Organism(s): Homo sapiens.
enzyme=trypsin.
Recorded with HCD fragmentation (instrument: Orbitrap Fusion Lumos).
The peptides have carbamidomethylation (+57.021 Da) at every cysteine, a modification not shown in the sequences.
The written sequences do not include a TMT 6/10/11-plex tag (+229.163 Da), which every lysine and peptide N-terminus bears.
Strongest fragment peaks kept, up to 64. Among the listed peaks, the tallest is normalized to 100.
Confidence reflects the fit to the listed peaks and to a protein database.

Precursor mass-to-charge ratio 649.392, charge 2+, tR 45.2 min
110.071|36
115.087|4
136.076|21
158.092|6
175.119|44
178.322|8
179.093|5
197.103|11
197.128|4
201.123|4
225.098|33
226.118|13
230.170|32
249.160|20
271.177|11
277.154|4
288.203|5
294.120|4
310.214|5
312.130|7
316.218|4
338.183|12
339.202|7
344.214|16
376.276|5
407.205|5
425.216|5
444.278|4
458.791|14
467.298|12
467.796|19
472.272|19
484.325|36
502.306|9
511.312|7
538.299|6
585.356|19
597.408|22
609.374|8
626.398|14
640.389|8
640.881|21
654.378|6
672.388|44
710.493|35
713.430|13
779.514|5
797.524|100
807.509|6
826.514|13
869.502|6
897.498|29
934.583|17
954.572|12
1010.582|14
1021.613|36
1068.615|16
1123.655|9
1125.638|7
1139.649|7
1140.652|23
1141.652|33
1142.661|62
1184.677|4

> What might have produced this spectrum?
NQLSPQLLR
Confidence: secure, 99%

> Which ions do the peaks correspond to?
158.092 [y1-NH3] | 175.119 [y1] | 230.170 [intact tag] | 271.177 [y2-NH3] | 288.203 [y2] | 316.218 [a1] | 339.202 [internal-PQL] | 344.214 [b1] | 444.278 [a2] | 472.272 [b2] | 585.356 [b3] | 609.374 [y5-NH3] | 626.398 [y5] | 640.389 [p-H2O^2] | 640.881 [p-NH3^2] | 654.378 [b4-H2O] | 672.388 [b4] | 713.430 [y6] | 826.514 [y7] | 869.502 [a6] | 897.498 [b6] | 954.572 [y8] | 1010.582 [b7]

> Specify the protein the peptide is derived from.
GTPase Era, mitochondrial (ERAL1, O75616), residues 213 to 221.